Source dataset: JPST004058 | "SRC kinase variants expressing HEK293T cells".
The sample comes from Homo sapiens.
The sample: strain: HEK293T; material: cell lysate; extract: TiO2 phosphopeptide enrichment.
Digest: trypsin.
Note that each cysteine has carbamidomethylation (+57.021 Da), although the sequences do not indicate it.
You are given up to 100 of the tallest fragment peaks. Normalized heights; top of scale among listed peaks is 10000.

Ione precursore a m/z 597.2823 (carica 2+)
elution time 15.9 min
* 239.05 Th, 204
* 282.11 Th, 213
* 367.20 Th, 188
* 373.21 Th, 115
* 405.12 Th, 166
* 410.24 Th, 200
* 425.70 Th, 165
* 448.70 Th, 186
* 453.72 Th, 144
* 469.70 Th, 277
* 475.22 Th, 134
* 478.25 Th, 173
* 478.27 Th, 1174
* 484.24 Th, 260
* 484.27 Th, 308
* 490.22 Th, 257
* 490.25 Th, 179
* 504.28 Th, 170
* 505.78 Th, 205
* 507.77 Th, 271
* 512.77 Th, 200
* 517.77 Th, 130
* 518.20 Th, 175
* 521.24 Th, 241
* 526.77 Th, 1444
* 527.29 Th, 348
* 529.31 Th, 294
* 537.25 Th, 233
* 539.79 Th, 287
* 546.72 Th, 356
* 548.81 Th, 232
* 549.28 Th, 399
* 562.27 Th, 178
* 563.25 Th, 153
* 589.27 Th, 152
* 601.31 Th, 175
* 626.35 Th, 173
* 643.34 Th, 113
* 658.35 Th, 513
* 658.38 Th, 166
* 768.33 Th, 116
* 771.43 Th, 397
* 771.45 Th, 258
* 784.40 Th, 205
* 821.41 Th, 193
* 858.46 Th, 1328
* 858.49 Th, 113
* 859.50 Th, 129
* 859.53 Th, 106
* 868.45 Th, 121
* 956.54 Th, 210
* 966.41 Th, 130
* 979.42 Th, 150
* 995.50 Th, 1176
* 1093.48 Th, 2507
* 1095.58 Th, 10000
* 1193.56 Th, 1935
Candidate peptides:
1. AS[+79.9663]PSLERPEK	near certain, 99%
Mods: phosphorylation on S2
Elemental formula: C47H81N14O20P
Monoisotopic mass: 1192.5489 Da
Precursor mass error: +0.9 ppm
Explained intensity: 22%
Backbone bonds with an ion: 6 of 9
Stretches of unproven order: A1-S2, P8-K10
Ion assignments: y3 (373.21); y4 (529.31); y5 (658.35); y6 (771.43); y7 (858.46); y8^2 (478.27); b2 (239.05); y9-98^2 (512.77); b4-18 (405.12); b5-18 (518.20); p (1193.56)